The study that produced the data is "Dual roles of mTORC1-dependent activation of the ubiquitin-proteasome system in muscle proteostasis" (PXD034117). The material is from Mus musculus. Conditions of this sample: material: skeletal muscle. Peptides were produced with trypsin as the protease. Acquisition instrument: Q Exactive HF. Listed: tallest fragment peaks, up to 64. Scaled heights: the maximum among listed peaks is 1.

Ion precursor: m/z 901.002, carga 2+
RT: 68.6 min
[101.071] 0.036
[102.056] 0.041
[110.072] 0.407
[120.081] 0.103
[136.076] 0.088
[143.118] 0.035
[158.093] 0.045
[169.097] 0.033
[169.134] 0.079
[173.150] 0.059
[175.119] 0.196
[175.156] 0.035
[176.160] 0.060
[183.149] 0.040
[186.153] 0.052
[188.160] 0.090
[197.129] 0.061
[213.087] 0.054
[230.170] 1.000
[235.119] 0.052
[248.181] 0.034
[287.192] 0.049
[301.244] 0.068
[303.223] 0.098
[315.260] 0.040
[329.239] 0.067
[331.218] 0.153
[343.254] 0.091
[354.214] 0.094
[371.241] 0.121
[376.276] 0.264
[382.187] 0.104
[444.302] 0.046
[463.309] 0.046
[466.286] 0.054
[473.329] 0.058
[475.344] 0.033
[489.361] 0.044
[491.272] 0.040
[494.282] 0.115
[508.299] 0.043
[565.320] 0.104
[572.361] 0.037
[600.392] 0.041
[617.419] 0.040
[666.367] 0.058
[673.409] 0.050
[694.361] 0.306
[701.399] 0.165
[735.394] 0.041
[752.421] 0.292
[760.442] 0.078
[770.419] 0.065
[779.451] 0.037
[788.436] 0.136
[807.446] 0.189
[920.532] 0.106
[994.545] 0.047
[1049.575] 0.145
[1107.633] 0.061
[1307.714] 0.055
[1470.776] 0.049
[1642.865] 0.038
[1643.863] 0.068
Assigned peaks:
y1	175.119
y3	371.241
y4	508.299
y6	752.421
y8	994.545
y9	1107.633
y11	1307.714
y12	1470.776
b1	331.218
b2	494.282
b3	565.320
b4	694.361
b5	807.446
b6	920.532
b7	1049.575
y1-17	158.093
y3-17	354.214
y4-17	491.272
y6-17	735.394
a1	303.223
a2	466.286
a4	666.367
a5	779.451
internal PV-28	169.134
internal PV	197.129
internal HP	235.119
internal PFH	382.187
Imm-E	102.056
Imm-H	110.072
Imm-F	120.081
Imm-Y	136.076
cleaved tag	230.170
Match: (tmt)-TYAEILEPFHPVR
Assignment confidence: 0.99
Explained intensity: 68%; Cleavages seen: 10 of 12; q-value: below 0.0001; Protein match: NADH dehydrogenase [ubiquinone] 1 subunit C2 (Ndufc2, Q9CQ54); Location: 108-120; Taxon: Mus musculus; Precursor neutral mass: 1799.989 Da; Stretches of unproven order: P8-F9, P11-V12